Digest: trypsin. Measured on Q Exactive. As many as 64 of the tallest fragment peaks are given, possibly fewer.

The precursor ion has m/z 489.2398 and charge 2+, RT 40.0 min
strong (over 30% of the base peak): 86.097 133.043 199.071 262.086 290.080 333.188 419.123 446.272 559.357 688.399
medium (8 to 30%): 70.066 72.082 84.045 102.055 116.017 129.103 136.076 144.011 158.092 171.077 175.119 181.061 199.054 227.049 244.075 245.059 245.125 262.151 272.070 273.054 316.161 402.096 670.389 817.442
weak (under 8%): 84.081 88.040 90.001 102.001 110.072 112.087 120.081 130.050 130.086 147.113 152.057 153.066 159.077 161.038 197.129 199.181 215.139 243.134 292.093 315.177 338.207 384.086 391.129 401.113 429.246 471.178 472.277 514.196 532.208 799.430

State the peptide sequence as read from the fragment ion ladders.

Neutral precursor mass: 976.465 Da, from m/z 489.2398 at charge 2+.

y series, C-terminal end first, starting from the mass of water plus a proton (19.018):
y1 175.119: +156.101 = R
y2 262.151: +87.032 = S
y3 333.188: +71.037 = A
y4 446.272: +113.084 = L/I
y5 559.357: +113.085 = L/I
y6 688.399: +129.042 = E
y7 817.442: +129.043 = E
Remainder from the last y ion to MH+: 160.03 = C(+57.02)

Take a proton (1.007) as the start and read the b series from the N-terminus:
b2 290.080: +289.073 = possibly C(+57.02) + E
b3 419.123: +129.043 = E
b4 532.208: +113.085 = L/I

matched_peptide = C(+57.02)EELLASR; calculated_mass = 976.465 Da. The steps do not tell L from I, so the letters chosen there are not shown by the ladders.

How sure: 99%
What each peak is: 84.045 = imm(E-H2O) | 86.097 = imm(L/I) | 102.055 = imm(E) | 112.087 = imm(R-NH3) | 133.043 = a1 | 158.092 = y1-NH3 | 159.077 = internal AS | 175.119 = y1 | 215.139 = internal EL-CO | 243.134 = internal EL | 245.125 = y2-NH3 | 262.086 = a2 | 262.151 = y2 | 272.070 = b2-H2O | 290.080 = b2 | 315.177 = y3-H2O | 316.161 = y3-NH3 | 333.188 = y3 | 391.129 = a3 | 401.113 = b3-H2O | 419.123 = b3 | 429.246 = y4-NH3 | 446.272 = y4 | 514.196 = b4-H2O | 532.208 = b4 | 559.357 = y5 | 670.389 = y6-H2O | 688.399 = y6 | 799.430 = y7-H2O | 817.442 = y7